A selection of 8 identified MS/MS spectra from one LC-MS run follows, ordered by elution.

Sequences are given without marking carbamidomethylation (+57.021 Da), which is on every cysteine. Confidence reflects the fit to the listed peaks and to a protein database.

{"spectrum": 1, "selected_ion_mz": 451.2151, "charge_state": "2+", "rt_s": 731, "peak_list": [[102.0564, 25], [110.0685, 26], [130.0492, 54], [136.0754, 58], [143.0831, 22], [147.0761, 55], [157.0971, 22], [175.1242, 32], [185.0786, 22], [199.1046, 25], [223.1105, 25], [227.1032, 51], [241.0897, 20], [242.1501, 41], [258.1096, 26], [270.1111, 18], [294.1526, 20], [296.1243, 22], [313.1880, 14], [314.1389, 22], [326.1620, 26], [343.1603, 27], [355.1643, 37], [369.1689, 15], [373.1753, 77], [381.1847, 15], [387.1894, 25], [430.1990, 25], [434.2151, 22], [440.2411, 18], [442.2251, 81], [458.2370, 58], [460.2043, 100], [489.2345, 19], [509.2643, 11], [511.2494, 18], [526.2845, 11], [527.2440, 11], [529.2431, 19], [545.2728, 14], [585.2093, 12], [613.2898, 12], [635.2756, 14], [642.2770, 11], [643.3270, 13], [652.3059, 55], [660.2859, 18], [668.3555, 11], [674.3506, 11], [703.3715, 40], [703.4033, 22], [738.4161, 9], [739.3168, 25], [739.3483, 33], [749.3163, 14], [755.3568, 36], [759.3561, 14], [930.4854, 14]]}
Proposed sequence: AAVAESPEQ
Reliability: secure, 99%
Formula: C37H60N10O16
Matched intensity: 44%
Ion assignments:
102.0564,immonium E
130.0492,y1-NH3
143.0831,b2
147.0761,y1
242.1501,b3
258.1096,y2-H2O
296.1243,ESP-H2O internal
313.1880,b4
314.1389,ESP internal
355.1643,y3-H2O
373.1753,y3
387.1894,VAES internal
442.2251,b5
460.2043,y4
511.2494,b6-H2O
642.2770,y6-H2O
660.2859,y6
755.3568,b8
759.3561,y7

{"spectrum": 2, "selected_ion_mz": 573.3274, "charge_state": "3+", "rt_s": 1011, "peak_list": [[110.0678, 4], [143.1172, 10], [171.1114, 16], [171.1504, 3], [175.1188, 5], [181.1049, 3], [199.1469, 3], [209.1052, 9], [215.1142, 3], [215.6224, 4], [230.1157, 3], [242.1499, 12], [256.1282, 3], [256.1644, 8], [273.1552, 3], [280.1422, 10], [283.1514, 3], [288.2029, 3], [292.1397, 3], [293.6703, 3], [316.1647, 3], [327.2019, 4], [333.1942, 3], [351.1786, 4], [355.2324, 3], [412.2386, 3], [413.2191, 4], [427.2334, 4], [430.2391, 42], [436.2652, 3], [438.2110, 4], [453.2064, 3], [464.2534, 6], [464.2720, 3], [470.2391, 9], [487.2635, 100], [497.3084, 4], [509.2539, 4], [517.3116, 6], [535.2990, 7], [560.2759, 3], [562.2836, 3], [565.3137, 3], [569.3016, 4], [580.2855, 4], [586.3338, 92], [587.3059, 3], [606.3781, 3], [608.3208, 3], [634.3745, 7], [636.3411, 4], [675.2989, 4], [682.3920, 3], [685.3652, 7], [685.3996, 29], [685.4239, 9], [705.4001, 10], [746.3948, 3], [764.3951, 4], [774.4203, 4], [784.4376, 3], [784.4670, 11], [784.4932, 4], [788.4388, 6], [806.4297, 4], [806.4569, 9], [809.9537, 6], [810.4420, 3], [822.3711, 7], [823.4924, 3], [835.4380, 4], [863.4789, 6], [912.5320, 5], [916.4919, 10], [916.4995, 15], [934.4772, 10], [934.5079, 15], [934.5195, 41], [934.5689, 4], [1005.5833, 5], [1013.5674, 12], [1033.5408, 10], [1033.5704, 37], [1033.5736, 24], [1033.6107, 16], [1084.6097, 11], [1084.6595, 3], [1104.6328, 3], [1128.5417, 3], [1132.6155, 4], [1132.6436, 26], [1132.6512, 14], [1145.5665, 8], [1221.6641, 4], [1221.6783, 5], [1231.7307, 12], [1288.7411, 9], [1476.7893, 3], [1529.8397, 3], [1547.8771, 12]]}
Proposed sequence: VAALAAHATQVVVGPTGR
Reliability: secure, 99%
Formula: C75H128N24O22
Matched intensity: 68%
Ion assignments:
143.1172,a2
171.1114,b2
171.1504,VV-CO internal
175.1188,y1
181.1049,AH-CO internal
199.1469,VV internal
209.1052,AH internal
215.1142,y2-NH3
215.6224,y4++
230.1157,TQ internal
242.1499,b3
256.1282,GPT internal
256.1644,AAL internal
280.1422,AAH internal
293.6703,y6++
316.1647,y3-NH3
327.2019,QVV internal
333.1942,y3
351.1786,AAHA internal
355.2324,b4
412.2386,y4-H2O
413.2191,y4-NH3
430.2391,y4
438.2110,HATQ internal
470.2391,y5-NH3
487.2635,y5
497.3084,b6
569.3016,y6-NH3
586.3338,y6
606.3781,a7
634.3745,b7
636.3411,b14-NH3++
682.3920,y14++
685.3996,y7
705.4001,b8
774.4203,y16++
784.4670,y8
788.4388,b9-H2O
806.4569,b9
809.9537,y17++
810.4420,y17++ 13C
912.5320,y9
916.4995,b10-H2O
934.5079,b10
1005.5833,a11
1013.5674,y10
1033.5736,b11
1084.6097,y11
1132.6436,b12
1221.6641,y12
1231.7307,b13
1288.7411,b14
1476.7893,y15
1529.8397,y16-H2O
1547.8771,y16

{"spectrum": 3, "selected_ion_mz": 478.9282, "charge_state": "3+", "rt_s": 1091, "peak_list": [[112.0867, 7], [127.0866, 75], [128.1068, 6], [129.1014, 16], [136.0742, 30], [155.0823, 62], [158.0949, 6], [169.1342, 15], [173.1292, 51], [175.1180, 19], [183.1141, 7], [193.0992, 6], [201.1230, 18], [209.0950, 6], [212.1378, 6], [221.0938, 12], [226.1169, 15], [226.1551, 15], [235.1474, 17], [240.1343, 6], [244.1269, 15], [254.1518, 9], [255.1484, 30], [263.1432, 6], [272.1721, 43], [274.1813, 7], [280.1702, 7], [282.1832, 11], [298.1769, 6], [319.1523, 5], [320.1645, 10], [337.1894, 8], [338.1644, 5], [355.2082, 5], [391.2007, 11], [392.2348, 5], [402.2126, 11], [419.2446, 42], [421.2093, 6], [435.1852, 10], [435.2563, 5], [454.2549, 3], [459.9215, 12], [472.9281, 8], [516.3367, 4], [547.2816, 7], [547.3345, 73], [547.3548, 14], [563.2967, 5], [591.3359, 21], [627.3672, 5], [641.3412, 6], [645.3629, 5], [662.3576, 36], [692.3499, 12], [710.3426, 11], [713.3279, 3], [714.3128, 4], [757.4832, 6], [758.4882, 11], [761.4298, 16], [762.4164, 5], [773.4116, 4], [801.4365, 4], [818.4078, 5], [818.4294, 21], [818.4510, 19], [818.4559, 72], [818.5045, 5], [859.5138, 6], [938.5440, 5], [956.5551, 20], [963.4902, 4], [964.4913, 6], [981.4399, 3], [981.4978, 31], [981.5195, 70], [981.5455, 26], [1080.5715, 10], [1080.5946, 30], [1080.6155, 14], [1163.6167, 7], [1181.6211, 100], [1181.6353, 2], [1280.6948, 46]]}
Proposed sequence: GPVTVYGVDKFPR
Reliability: secure, 99%
Formula: C67H103N17O18
Matched intensity: 64%
Ion assignments:
112.0867,immonium R-NH3
127.0866,a2
136.0742,immonium Y
155.0823,b2
158.0949,y1-NH3
173.1292,VT-CO internal
175.1180,y1
183.1141,VT-H2O internal
193.0992,YG-CO internal
201.1230,VT internal
221.0938,YG internal
226.1551,a3
235.1474,VY-CO internal
244.1269,DK internal
254.1518,b3
255.1484,y2-NH3
263.1432,VY internal
272.1721,y2
274.1813,y4++
280.1702,PVT-H2O internal
298.1769,PVT internal
320.1645,VYG internal
337.1894,b4-H2O
355.2082,b4
391.2007,DKF internal
402.2126,y3-NH3
419.2446,y3
421.2093,TVYG internal
435.1852,YGVD internal
454.2549,b5
459.9215,y12+++
472.9281,parent-H2O+++
547.3345,y4
591.3359,y10++
662.3576,y5
761.4298,y6
773.4116,b8
801.4365,y7-NH3
818.4510,y7
963.4902,y8-H2O
964.4913,y8-NH3
981.5195,y8
1080.5946,y9
1163.6167,b11
1181.6353,y10
1280.6948,y11

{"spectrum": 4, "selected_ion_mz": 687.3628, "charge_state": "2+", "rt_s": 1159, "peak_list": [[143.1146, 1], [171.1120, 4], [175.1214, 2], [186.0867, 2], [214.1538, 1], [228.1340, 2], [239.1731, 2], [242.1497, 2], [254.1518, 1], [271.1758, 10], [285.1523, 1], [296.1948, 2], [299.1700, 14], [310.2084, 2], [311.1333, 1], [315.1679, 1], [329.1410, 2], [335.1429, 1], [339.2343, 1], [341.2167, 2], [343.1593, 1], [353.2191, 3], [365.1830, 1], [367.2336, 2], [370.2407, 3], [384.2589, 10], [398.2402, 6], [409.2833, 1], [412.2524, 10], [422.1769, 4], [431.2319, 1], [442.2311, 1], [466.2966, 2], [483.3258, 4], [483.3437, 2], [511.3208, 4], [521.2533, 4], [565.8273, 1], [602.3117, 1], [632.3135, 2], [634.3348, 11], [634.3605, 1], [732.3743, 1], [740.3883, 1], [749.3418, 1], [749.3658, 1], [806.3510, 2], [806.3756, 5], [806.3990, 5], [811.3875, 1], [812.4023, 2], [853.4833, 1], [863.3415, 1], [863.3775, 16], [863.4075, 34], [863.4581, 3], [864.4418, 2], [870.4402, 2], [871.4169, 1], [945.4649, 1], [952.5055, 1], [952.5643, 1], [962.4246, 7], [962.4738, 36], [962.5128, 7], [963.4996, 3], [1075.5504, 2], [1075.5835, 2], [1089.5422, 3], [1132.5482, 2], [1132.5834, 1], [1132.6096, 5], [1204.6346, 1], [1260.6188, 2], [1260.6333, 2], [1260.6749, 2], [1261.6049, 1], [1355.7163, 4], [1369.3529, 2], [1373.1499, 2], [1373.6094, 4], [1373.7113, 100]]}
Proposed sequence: IGAGIVGGDLVSCR
Reliability: secure, 99%
Formula: C57H100N18O19S
Matched intensity: 69%
Ion assignments:
143.1146,a2
171.1120,b2
175.1214,y1
186.0867,GAG internal
214.1538,a3
242.1497,b3
271.1758,a4
299.1700,b4
329.1410,VGGD internal
335.1429,y2
341.2167,AGIV internal
343.1593,GGDL internal
384.2589,a5
412.2524,b5
422.1769,y3
483.3258,a6
511.3208,b6
521.2533,y4
602.3117,y12++
634.3348,y5
740.3883,b9
749.3658,y6
806.3756,y7
853.4833,b10
863.4075,y8
945.4649,y9-NH3
952.5643,b11
962.4738,y9
1075.5504,y10
1132.5834,y11
1260.6333,y13
1373.7113,parent

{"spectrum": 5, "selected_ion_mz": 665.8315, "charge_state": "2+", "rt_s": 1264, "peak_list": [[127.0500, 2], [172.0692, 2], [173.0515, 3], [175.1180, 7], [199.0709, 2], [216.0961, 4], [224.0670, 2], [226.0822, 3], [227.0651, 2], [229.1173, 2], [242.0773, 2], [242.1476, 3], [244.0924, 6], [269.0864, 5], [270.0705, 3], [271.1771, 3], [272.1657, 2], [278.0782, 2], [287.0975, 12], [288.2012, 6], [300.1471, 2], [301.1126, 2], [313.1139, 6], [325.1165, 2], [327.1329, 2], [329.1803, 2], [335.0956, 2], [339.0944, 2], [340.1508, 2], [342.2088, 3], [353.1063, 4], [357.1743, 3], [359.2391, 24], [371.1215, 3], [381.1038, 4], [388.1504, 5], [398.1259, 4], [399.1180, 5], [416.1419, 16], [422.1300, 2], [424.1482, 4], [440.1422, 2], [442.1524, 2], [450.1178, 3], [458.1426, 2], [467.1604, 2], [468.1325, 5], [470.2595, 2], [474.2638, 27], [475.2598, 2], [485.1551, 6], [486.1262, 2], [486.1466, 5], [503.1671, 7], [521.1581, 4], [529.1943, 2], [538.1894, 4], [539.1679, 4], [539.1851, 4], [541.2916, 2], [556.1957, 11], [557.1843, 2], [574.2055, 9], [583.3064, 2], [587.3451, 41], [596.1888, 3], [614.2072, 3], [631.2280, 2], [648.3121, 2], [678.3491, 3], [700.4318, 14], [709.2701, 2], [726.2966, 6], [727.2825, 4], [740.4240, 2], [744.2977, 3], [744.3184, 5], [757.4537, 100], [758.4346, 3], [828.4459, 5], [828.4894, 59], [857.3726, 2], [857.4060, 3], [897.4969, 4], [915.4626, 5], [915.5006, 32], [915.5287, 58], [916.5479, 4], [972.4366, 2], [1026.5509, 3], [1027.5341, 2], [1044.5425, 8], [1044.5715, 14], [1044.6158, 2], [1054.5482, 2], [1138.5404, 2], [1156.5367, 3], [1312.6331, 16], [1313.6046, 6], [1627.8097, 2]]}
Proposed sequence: DGNESAGLIDALR
Reliability: secure, 99%
Formula: C54H91N17O22
Matched intensity: 73%
Ion assignments:
172.0692,GN internal
173.0515,b2
175.1180,y1
216.0961,SAG internal
226.0822,NE-H2O internal
229.1173,ID internal
242.1476,AGL internal
244.0924,NE internal
269.0864,b3-H2O
270.0705,b3-NH3
271.1771,y2-NH3
287.0975,b3
288.2012,y2
301.1126,GNE internal
329.1803,SAGL internal
342.2088,y3-NH3
359.2391,y3
388.1504,a4
398.1259,b4-H2O
399.1180,b4-NH3
416.1419,b4
474.2638,y4
475.2598,y4 13C
485.1551,b5-H2O
486.1466,b5-NH3
503.1671,b5
556.1957,b6-H2O
557.1843,b6-NH3
574.2055,b6
587.3451,y5
614.2072,b7-NH3
631.2280,b7
700.4318,y6
726.2966,b8-H2O
727.2825,b8-NH3
740.4240,y7-NH3
744.3184,b8
757.4537,y7
828.4894,y8
857.4060,b9
897.4969,y9-H2O
915.5287,y9
972.4366,b10
1026.5509,y10-H2O
1027.5341,y10-NH3
1044.5715,y10
1138.5404,b12-H2O
1156.5367,b12

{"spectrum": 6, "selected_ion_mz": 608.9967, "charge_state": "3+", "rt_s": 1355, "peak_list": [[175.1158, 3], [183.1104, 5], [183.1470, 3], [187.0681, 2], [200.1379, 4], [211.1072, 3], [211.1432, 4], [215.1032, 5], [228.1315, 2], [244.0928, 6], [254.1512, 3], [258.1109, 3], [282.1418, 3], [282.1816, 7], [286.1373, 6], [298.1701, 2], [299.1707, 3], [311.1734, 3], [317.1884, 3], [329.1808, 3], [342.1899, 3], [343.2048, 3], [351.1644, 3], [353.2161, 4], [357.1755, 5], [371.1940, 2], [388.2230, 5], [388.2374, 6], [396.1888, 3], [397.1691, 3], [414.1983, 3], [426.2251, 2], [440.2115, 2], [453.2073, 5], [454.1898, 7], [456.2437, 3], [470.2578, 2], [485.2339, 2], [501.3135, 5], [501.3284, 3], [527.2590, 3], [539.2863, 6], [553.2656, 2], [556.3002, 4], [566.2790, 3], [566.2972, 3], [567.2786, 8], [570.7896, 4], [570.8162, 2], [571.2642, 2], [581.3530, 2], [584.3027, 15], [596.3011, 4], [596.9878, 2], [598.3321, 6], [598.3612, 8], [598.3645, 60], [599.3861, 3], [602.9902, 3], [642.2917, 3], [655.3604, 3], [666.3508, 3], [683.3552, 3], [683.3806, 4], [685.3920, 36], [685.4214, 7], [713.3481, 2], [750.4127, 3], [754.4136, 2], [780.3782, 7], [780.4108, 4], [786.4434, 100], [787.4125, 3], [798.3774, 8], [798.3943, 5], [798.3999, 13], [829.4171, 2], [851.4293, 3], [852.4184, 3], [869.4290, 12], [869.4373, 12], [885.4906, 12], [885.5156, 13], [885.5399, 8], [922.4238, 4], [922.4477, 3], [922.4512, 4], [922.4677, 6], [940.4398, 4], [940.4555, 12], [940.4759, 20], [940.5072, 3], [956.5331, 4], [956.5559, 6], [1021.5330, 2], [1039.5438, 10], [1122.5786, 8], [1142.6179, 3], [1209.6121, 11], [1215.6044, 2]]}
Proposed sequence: QVADGLVDAAVTSPLAAAR
Reliability: secure, 99%
Formula: C78H133N23O27
Matched intensity: 69%
Ion assignments:
175.1158,y1
183.1470,PL-CO internal
187.0681,AD internal
200.1379,a2
211.1072,b2-NH3
211.1432,PL internal
215.1032,VD internal
228.1315,b2
244.0928,ADG internal
258.1109,DAA internal
282.1418,b3-NH3
282.1816,PLA internal
286.1373,VAD internal
299.1707,b3
317.1884,y3
343.2048,y7++
353.2161,PLAA internal
357.1755,ADGL internal
388.2374,y4
396.1888,b4-H2O
397.1691,b4-NH3
414.1983,b4
453.2073,b5-H2O
454.1898,b5-NH3
470.2578,y10-NH3++
501.3135,y5
566.2972,b6-H2O
567.2786,b6-NH3
584.3027,b6
598.3645,y6
602.9902,parent-H2O+++
666.3508,b7-NH3
683.3806,b7
685.3920,y7
780.3782,b8-H2O
786.4434,y8
798.3999,b8
851.4293,b9-H2O
852.4184,b9-NH3
869.4373,b9
885.5156,y9
922.4677,b10-H2O
940.4759,b10
956.5559,y10
1021.5330,b11-H2O
1039.5438,b11
1122.5786,b12-H2O
1142.6179,y12
1209.6121,b13-H2O

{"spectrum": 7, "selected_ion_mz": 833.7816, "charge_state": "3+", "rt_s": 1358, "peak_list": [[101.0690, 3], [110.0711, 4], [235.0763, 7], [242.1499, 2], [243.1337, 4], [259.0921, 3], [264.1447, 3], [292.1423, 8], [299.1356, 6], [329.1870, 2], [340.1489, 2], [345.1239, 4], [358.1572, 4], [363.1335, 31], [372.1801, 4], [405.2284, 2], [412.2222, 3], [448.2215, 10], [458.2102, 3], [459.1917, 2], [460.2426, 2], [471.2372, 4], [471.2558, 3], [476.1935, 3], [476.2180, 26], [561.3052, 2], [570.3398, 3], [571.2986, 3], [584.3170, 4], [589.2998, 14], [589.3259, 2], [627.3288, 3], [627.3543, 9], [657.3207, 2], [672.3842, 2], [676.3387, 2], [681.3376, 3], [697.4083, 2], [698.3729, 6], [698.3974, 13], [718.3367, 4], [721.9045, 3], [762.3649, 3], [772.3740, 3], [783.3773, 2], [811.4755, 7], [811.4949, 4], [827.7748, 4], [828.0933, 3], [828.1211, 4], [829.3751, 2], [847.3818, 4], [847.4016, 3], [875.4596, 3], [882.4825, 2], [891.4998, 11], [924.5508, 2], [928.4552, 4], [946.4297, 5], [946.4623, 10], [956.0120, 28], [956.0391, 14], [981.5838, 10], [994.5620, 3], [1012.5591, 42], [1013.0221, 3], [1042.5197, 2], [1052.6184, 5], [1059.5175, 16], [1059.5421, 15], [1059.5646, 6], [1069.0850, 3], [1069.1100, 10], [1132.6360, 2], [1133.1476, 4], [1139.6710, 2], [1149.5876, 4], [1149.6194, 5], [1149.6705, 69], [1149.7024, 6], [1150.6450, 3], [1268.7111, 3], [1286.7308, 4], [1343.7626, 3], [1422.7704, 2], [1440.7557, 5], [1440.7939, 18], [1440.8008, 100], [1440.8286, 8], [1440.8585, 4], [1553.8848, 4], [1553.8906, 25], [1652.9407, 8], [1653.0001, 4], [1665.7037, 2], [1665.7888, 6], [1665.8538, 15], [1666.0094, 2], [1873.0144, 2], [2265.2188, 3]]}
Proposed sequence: M[Oxidation]SQIIEEVLPGHPAGILAGPNIAR
Reliability: secure, 99%
Formula: C110H183N31O33S
Matched intensity: 73%
Ion assignments:
101.0690,immonium Q
110.0711,immonium H
235.0763,b2
242.1499,QI internal
243.1337,IE internal
259.0921,EE internal
292.1423,PGH internal
299.1356,b3-CH4SO
329.1870,SQI internal
340.1489,EEV-H2O internal
345.1239,b3-H2O
358.1572,EEV internal
363.1335,b3
372.1801,IEE internal
405.2284,LPGH internal
412.2222,b4-CH4SO
448.2215,a4
458.2102,b4-H2O
459.1917,b4-NH3
471.2372,IEEV internal
476.2180,b4
561.3052,a5
570.3398,y5
571.2986,b5-H2O
589.2998,b5
627.3543,y6
672.3842,y14++
698.3974,y7
718.3367,b6
783.3773,b7-CH4SO
811.4755,y8
827.7748,parent-H2O+++
828.1211,parent-NH3+++
829.3751,b7-H2O
847.3818,b7
882.4825,y18-H2O++
891.4998,y18++
924.5508,y9
928.4552,b8-H2O
946.4623,b8
956.0391,y19++
981.5838,y10
1012.5591,y20++
1042.5197,b9-NH3
1052.6184,y11
1059.5421,b9
1069.1100,y21++
1132.6360,y12-NH3
1133.1476,y22++
1149.6194,b11-CH4SO
1149.6705,y12
1286.7308,y13
1343.7626,y14
1440.8008,y15
1553.8906,y16
1652.9407,y17
1873.0144,b18
2265.2188,y22

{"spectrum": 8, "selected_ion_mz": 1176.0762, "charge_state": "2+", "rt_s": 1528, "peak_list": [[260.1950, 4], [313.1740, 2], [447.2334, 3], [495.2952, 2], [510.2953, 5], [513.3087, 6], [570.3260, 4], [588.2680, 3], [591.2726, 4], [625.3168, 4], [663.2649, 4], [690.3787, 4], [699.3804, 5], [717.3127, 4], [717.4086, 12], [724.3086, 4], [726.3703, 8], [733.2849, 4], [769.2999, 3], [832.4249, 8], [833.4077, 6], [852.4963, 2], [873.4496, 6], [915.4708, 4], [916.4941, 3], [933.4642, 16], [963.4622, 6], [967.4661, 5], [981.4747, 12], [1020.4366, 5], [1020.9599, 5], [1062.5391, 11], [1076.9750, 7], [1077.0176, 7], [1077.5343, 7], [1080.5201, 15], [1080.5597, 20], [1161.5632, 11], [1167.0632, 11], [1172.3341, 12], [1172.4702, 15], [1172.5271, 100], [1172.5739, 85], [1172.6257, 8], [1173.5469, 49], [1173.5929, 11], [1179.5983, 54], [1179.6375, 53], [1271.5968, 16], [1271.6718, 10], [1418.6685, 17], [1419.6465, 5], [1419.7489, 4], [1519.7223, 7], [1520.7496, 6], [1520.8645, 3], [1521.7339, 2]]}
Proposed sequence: VVLGGSGFDTFVPSDFTDSYIK
Reliability: secure, 99%
Formula: C109H159N23O35
Matched intensity: 58%
Ion assignments:
260.1950,y2
495.2952,b6-H2O
510.2953,y4
513.3087,b6
570.3260,b7
625.3168,y5
663.2649,PSDFTD internal
699.3804,b8-H2O
717.4086,b8
726.3703,y6
832.4249,b9
873.4496,y7
915.4708,b10-H2O
933.4642,b10
963.4622,y17++
1020.4366,y19++
1062.5391,b11-H2O
1077.0176,y20++
1077.5343,y20++ 13C
1080.5201,b11
1161.5632,b12-H2O
1167.0632,parent-H2O++
1172.5271,y10
1173.5469,y10 13C
1179.5983,b12
1271.5968,y11
1418.6685,y12
1519.7223,y13
1520.7496,y13 13C
1521.7339,y13 13C2

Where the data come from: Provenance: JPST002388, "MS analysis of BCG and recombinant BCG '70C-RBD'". Conditions of this sample: organism: Mycobacterium bovis BCG; medium: Sauton medium; extract: SDS-PAGE gel band, in-gel trypsin digest. The proteins underwent trypsin digestion. Instrument of acquisition: TripleTOF 5600.